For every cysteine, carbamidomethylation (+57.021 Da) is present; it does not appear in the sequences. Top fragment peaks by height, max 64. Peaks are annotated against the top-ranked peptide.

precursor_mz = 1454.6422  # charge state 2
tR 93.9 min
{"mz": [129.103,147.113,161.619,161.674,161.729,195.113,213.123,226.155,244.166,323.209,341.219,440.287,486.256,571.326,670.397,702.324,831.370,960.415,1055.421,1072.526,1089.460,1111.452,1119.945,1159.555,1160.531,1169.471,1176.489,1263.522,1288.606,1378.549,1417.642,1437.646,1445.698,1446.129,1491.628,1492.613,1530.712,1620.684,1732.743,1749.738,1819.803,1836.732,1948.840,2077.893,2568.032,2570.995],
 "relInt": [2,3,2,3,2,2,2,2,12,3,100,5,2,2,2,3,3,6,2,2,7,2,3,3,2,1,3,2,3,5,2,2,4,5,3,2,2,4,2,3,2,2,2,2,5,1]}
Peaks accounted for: y3 (341.219) | y2 (244.166) | b9 (1089.460) | b8 (960.415) | prec-NH3²⁺ (1446.129) | b12 (1378.549) | y4 (440.287) | b23 (2568.032) | b14 (1620.684) | y1 (147.113) | y12 (1288.606) | b7 (831.370) | b13 (1491.628) | b10 (1176.489) | b20²⁺ (1119.945) | y3-H2O (323.209) | b6 (702.324) | b15 (1749.738) | y11 (1159.555) | y5 (571.326) | y13 (1417.642) | y14 (1530.712) | y17 (1819.803) | y2-H2O (226.155) | b4 (486.256) | y1-H2O (129.103) | b20-NH3²⁺ (1111.452) | y6 (670.397) | b16 (1836.732) | int(PP) (195.113) | y10 (1072.526) | b11 (1263.522) | y18 (1948.840) | y19 (2077.893) | b19²⁺ (1055.421) | b21²⁺ (1169.471)
Putative peptide: KVEESEEEESSDLEESSGEEVMVPPK (99%)
Modified residues: none
Molecular formula: C119H190N28O54S
Calculated monoisotopic mass: 2907.2703 Da
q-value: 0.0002
From protein: Nucleolin (NCL, P15771)
Position in protein: 23-48
Neutral mass: 2907.270 Da
Stretches of unproven order: K1-E4, S5-E6, S17-E19

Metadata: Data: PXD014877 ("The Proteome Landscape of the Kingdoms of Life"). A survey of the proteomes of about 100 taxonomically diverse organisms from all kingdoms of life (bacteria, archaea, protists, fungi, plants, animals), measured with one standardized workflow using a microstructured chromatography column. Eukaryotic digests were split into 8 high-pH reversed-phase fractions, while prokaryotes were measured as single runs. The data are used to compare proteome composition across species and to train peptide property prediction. Recorded for this sample: organism: Gallus gallus; fraction: high-pH fraction 7. For digestion, trypsin was used. Note that the data were acquired on Q Exactive with HCD fragmentation.